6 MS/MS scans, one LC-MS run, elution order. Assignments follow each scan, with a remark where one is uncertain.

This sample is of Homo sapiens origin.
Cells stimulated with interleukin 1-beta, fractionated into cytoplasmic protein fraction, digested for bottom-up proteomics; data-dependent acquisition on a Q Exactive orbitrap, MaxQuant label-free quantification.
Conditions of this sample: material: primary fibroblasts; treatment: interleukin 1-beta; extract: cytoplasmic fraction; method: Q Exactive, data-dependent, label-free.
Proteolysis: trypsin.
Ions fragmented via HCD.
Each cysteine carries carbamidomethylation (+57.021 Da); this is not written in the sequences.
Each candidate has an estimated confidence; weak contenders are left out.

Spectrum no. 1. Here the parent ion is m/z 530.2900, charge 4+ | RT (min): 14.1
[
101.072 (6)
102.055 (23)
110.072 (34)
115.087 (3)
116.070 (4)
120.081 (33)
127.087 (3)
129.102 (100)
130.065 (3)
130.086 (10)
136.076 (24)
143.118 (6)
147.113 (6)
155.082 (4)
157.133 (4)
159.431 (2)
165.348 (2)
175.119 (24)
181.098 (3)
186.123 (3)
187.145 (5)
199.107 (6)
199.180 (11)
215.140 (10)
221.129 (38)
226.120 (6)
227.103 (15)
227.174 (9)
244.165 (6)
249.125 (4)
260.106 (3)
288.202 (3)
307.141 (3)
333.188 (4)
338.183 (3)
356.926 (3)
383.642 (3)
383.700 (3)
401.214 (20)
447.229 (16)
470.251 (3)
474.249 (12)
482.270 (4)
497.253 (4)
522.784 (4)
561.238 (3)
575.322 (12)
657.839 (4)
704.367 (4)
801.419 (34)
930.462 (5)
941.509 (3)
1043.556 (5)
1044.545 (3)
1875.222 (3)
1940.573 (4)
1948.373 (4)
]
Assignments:
mz,ion
102.055,Imm-E
120.081,Imm-F
175.119,y(1)
221.129,a(2)
249.125,b(2)
333.188,y(3)
401.214,y(7)(2+)
447.229,y(4)
575.322,y(5)
704.367,y(6)
801.419,y(7)
930.462,y(8)
1043.556,y(9)
Match: TFKNKETLIIEPEKNASR, probability 90%
PTMs: none
Precursor error: -8.1 ppm
Species: Homo sapiens

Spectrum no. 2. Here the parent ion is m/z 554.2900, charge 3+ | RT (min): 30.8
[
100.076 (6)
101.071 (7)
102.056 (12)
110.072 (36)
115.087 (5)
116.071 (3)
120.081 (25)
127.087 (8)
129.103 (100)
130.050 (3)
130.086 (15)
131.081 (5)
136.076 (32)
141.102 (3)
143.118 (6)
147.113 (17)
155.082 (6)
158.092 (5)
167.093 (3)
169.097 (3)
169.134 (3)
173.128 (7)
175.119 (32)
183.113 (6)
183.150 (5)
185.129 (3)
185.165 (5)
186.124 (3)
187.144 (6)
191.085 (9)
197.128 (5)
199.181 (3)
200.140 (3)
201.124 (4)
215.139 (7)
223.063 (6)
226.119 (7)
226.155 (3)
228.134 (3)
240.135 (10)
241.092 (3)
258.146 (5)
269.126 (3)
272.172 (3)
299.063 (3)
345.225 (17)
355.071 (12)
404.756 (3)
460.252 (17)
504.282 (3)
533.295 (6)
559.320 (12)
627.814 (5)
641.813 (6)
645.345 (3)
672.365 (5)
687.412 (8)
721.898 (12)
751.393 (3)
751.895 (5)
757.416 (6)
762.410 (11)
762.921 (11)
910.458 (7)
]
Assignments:
mz,ion
102.056,Imm-E
155.082,b(2)-CH4SO
158.092,y(1)-NH3
175.119,y(1)
191.085,a(2)
345.225,y(3)
460.252,y(4)
559.320,y(5)
672.365,y(11)(2+)
687.412,y(6)
721.898,y(12)(2+)
757.416,y(13)(2+)
910.458,b(8)-CH4SO
Match: M(ox)AVERELEKVDAVR, probability 90%
PTMs: oxidation on M1
Precursor error: -8.0 ppm
Species: Homo sapiens

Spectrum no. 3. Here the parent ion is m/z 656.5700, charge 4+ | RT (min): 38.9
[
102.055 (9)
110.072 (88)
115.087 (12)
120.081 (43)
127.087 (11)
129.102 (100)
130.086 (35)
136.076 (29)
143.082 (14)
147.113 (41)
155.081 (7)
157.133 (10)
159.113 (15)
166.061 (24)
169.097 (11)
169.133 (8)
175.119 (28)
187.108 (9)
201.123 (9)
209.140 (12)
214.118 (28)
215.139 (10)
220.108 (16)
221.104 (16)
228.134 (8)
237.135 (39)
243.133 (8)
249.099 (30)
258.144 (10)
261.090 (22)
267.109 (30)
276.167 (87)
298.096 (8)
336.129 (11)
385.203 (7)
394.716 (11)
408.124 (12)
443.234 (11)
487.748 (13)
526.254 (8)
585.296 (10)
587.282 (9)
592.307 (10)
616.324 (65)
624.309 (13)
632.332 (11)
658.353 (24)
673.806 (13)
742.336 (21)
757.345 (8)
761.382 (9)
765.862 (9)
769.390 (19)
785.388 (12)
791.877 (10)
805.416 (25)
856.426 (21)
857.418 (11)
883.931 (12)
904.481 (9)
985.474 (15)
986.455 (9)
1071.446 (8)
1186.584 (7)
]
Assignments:
mz,ion
102.055,a(1)
110.072,Imm-H
120.081,Imm-F
175.119,y(1)
228.134,int(GVA)
249.099,b(2)-H2O
258.144,int(TGV)
267.109,b(2)
276.167,y(2)
336.129,b(3)-H2O
385.203,y(6)(2+)
624.309,y(22)(4+)
632.332,y(5)
673.806,y(11)(2+)
742.336,y(12)(2+)
769.390,y(6)
791.877,y(13)(2+)
857.418,b(8)
883.931,y(15)(2+)
1186.584,y(10)
Match: EHSVFTGVAIVHCSSKDHQLDTR, probability 90%
PTMs: only the fixed ones
Precursor error: -3.8 ppm
Species: Homo sapiens

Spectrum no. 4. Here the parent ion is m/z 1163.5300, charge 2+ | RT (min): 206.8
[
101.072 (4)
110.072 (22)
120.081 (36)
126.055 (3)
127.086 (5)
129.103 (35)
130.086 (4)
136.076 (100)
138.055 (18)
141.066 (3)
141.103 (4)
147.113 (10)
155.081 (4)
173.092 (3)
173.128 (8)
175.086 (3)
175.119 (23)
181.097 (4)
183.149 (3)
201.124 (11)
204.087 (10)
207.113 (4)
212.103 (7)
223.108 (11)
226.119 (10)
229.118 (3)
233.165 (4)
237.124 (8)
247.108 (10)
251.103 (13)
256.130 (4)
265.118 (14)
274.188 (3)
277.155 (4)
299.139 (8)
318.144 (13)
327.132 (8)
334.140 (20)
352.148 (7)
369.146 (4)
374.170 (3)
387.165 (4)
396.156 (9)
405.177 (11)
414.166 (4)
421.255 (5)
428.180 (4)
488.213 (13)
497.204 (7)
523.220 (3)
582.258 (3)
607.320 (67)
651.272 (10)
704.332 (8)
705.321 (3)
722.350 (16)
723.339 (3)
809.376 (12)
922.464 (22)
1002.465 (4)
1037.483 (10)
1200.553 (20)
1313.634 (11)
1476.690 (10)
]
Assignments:
mz,ion
120.081,Imm-F
136.076,Imm-Y
155.081,int(TA-H2O)
173.092,int(TA)
173.128,int(LS-CO)
175.119,y(1)
201.124,int(LS)
223.108,a(2)
229.118,int(DL)
237.124,int(YT-CO)
247.108,int(YT-H2O)
251.103,b(2)
265.118,int(YT)
274.188,y(2)
277.155,int(YI)
299.139,int(YY-CO)
327.132,int(YY)
334.140,int(GEF)
352.148,int(SYT)
396.156,b(3)-H2O
414.166,b(3)
421.255,y(3)
428.180,int(TYY)
497.204,b(4)-H2O
607.320,y(5)
704.332,y(6)-H2O
705.321,y(6)-NH3
722.350,y(6)
809.376,y(7)
922.464,y(8)
1037.483,y(9)
1200.553,y(10)
1313.634,y(11)
1476.690,y(12)
Match: YSYTATYYIYDLSN(deam)GEFVR, probability 99%
PTMs: deamidation on N14
Precursor error: -1.0 ppm
Species: Homo sapiens

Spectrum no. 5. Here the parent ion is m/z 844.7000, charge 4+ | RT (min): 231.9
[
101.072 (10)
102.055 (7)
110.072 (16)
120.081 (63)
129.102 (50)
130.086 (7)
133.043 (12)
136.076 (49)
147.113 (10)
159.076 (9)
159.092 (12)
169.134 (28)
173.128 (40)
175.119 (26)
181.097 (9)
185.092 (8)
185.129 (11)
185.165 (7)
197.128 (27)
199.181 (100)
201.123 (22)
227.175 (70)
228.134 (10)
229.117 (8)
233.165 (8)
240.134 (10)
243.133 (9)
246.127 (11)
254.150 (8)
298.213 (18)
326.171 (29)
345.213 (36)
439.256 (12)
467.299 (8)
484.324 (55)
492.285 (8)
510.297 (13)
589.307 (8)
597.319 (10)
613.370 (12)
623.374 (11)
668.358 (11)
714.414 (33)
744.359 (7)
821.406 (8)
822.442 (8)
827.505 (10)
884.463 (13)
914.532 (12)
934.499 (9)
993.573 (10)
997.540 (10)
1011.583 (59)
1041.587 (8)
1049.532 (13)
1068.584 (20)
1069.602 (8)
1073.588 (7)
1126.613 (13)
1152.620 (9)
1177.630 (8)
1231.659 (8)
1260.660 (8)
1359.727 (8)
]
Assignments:
mz,ion
101.072,Imm-Q
102.055,Imm-E
110.072,Imm-H
120.081,Imm-F
133.043,Imm-C(cam)
136.076,Imm-Y
169.134,int(PV-CO)
173.128,a(2)
175.119,y(1)
185.092,int(PS)
185.129,int(LA)
197.128,int(PV)
201.123,b(2)
228.134,int(VQ)
243.133,int(LE)
326.171,int(EPV)
439.256,int(EPVI)
467.299,y(4)-NH3
484.324,y(4)
613.370,y(5)
714.414,y(6)
827.505,y(7)
884.463,b(8)
914.532,y(8)
993.573,y(9)-H2O
997.540,b(9)
1011.583,y(9)
1068.584,b(10)
1126.613,y(10)
1231.659,b(11)
Match: SLSLFHAQLAYCIVQFLEKDPSLTEPVIR isolated at M+1, probability 80% / SLSLFHAQLAYCIVQ(deam)FLEKDPSLTEPVIR, probability 10%
The extra dalton could be deamidation or an isotope peak.
Species: Homo sapiens

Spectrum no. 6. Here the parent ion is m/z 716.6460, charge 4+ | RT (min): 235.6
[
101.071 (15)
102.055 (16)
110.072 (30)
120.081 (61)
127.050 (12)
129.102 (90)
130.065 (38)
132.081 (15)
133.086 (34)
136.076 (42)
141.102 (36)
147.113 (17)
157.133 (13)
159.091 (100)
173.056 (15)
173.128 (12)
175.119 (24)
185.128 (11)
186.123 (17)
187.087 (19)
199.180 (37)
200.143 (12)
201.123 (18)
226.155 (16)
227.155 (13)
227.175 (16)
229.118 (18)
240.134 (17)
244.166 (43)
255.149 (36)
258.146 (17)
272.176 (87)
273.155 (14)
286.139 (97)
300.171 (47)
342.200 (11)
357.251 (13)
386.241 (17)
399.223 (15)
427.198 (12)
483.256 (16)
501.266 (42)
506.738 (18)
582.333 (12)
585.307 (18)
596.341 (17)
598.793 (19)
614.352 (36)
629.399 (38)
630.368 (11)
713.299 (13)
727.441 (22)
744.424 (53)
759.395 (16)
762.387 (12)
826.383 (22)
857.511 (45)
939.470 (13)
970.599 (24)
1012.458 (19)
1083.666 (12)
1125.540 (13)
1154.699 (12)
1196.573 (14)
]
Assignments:
mz,ion
101.071,Imm-Q
110.072,Imm-H
129.102,y(1)-H2O
147.113,y(1)
159.091,Imm-W
173.056,b(2)
226.155,y(2)-H2O
244.166,y(2)
258.146,a(3)
273.155,int(SGK)
286.139,b(3)
342.200,int(DIL)
357.251,y(3)
386.241,int(SGKL)
399.223,b(4)
585.307,b(5)
629.399,y(6)
727.441,y(13)(2+)
744.424,y(7)
762.387,b(14)(2+)
857.511,y(8)
970.599,y(9)
1083.666,y(10)
Match: GDILWIAM(ox)AGTHQIWALLLDSGKLPK, probability 99%
PTMs: oxidation on M8
Precursor error: +2.9 ppm
Species: Homo sapiens